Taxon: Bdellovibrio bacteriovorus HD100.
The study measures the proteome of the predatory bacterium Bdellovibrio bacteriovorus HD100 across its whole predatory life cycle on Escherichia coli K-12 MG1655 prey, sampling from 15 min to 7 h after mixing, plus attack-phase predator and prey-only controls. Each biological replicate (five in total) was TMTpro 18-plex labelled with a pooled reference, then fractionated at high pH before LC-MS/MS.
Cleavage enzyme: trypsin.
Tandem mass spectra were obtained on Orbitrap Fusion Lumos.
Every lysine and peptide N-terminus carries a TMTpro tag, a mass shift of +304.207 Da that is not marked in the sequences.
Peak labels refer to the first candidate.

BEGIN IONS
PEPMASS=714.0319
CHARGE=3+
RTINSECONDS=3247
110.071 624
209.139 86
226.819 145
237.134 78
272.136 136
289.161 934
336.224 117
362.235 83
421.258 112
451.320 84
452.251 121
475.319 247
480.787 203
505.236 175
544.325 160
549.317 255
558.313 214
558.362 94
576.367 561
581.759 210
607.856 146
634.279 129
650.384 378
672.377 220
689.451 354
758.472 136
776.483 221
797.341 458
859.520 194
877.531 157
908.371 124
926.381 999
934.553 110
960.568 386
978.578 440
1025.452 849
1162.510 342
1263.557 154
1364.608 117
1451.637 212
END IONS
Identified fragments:
289.161  y2 +NR
505.236  y4 +TD
634.279  y5 +E
797.341  y6 +Y
926.381  y7 +E
1025.452  y8 +V
1162.510  y9 +H
581.759  y9 2+
1263.557  y10 +T
1364.608  y11 +T
1451.637  y12 +S
362.235  b1 +G
475.319  b2 +I
576.367  b3 +T
689.451  b4 +I
776.483  b5 +S
877.531  b6 +T
978.578  b7 +T
607.856  b9 2+ +HV
672.377  b10 2+ +E
272.136  y2-NH3
908.371  y7-H2O
758.472  b5-H2O
859.520  b6-H2O
960.568  b7-H2O
549.317  b8-H2O 2+
209.139  internal HV-CO
237.134  internal HV
110.071  imm H
Call: GITISTTHVEYETDNR, near certain, 99%
Modifications: only the fixed ones | Monoisotopic mass: 2139.0769 Da | Precursor error: -1.4 ppm | Intensity explained: 84% | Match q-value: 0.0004 | Species: Bdellovibrio bacteriovorus | Measured neutral mass: 2139.074 Da